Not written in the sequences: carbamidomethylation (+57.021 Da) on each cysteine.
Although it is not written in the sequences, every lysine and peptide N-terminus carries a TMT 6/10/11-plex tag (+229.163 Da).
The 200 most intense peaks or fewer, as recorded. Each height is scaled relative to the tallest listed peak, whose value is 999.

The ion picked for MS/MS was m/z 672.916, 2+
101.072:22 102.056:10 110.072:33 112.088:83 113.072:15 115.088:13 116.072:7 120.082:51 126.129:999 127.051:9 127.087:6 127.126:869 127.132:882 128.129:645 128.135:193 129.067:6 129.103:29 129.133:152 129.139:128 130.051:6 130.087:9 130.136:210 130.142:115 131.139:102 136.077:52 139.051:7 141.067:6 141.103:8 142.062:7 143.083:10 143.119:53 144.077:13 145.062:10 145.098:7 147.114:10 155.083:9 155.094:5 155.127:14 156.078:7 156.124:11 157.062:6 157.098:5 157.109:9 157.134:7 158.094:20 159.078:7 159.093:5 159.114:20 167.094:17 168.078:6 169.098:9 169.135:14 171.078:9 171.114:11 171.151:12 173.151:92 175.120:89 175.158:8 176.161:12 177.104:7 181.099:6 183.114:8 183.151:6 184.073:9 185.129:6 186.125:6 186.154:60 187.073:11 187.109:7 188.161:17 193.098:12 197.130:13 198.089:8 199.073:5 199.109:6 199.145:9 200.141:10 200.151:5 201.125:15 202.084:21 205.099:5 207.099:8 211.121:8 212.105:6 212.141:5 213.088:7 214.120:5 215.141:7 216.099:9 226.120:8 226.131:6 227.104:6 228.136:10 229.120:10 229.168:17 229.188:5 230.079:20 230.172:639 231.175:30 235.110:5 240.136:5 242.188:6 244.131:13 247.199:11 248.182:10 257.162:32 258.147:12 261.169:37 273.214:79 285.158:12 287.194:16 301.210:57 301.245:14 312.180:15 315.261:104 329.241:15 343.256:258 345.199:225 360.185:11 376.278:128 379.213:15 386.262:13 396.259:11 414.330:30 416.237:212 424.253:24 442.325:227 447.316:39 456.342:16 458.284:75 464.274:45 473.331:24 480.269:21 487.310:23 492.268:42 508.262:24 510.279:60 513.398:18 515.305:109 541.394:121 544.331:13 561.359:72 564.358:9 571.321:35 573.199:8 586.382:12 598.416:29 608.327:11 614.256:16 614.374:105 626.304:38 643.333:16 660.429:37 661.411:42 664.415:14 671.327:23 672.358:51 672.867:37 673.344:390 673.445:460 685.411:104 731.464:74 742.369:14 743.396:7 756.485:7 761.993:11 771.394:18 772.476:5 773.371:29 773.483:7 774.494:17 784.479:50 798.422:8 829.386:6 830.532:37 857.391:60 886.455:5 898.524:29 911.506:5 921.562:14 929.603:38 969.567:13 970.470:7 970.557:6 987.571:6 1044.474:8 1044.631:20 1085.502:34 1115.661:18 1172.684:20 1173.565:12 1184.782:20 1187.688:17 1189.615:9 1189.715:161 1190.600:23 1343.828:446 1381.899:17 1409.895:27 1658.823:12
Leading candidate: ADVVAVNAK
Estimated confidence: 99%
Modified residues: only the fixed ones
Molecular formula: C54[13C]8H107N13[15N]2O17
Share of listed intensity explained: 55%
Precursor neutral mass: 1343.817 Da
Peptide ends: one end was not made by the enzyme
Order not shown by the fragments: none
Identified fragments:
126.129,reporter
127.132,reporter
127.126,reporter
128.129,reporter
230.172,whole tag
416.237,b2
130.136,reporter
128.135,reporter
129.133,reporter
376.278,y1
129.139,reporter
130.142,reporter
515.305,b3
614.374,b4
685.411,b5
131.139,reporter
273.214,a1
731.464,y5
561.359,y3
301.210,b1
784.479,b6
447.316,y2
929.603,y7
660.429,y4
830.532,y6
231.175,whole tag isotope
898.524,b7
487.310,a3
1044.631,y8
544.331,y3-NH3
969.567,b8
586.382,a4
285.158,int AVN
756.485,a6

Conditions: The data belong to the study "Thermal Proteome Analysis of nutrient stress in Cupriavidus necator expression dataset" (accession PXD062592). The sample was sourced from Cupriavidus necator H16. Sample details: strain: H16; material: cells. Enzymatic digestion was performed using trypsin. The instrument in this experiment was Q Exactive. Where isotope peaks gave a fragment's charge, it was converted to its singly charged m/z.